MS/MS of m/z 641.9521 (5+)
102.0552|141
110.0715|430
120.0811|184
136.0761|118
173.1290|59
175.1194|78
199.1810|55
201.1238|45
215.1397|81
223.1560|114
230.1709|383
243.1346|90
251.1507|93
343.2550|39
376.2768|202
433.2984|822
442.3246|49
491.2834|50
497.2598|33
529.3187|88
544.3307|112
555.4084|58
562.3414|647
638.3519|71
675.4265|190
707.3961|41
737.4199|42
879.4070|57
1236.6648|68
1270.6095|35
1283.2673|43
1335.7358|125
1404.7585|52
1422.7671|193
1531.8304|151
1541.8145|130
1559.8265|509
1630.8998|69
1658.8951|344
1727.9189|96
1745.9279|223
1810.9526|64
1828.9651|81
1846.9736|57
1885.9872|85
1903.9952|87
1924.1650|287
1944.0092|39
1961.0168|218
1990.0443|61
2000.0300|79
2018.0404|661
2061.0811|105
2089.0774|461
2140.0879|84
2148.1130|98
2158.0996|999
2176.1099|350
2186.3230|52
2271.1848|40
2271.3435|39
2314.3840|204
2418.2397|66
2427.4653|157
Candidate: [TMT6plex]-W[Trp->Kynurenin]NTEDK[TMT6plex]VSHVSTGGGASLELLEGK[TMT6plex] (85%)
Mods: a TMT 6/10/11-plex tag on the N-terminus, oxidation to kynurenine on W1, a TMT 6/10/11-plex tag on K6 and a TMT 6/10/11-plex tag on K24; Monoisotopic mass: 3204.7235 Da; Explained intensity: 81%; Bond coverage: 18 of 23; Measured neutral mass: 3204.724 Da
Assigned peaks: 2158.0996 b17-H2O, 433.2984 y2, 2018.0404 b15, 562.3414 y3, 1559.8265 b9, 2089.0774 b16, 110.0715 immonium H, 230.1709 tag ion, 2176.1099 b17, 1658.8951 b10, 1745.9279 b11, 1961.0168 b14, 376.2768 y1, 1422.7671 b8, 675.4265 y4, 1531.8304 a9, 102.0552 immonium E, 1541.8145 b9-H2O, 1335.7358 b7, 544.3307 y3-H2O, 2061.0811 a16, 2148.1130 a17, 1727.9189 b11-H2O, 243.1346 LE internal, 1903.9952 b13, 1885.9872 b13-H2O, 215.1397 LE-CO internal, 1828.9651 b12-H2O, 2000.0300 b15-H2O, 638.3519 p-H2O(5+), 1630.8998 a10, 1236.6648 b6, 2418.2397 b19, 1990.0443 a15, 173.1290 SL-CO internal, 1846.9736 b12, 879.4070 b5, 1404.7585 b8-H2O, 201.1238 SL internal, 2271.1848 b18-H2O

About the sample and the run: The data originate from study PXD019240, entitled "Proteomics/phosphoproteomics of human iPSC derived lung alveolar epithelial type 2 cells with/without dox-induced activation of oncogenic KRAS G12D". Taxon: Homo sapiens. Conditions of this sample: strain: iPSC line with NKX2-1 GFP and SFTPC tdTomato reporters; material: iPSC-derived alveolar epithelial type 2 cells; genotype: doxycycline-inducible KRAS G12D in AAVS1; extract: whole proteome; tmt mix: doxycycline vs vehicle. Proteolytic enzyme: trypsin. MS instrument: Q Exactive HF-X. The peak lists were processed by MaxQuant, which moves fragments of known charge to their 1+ m/z.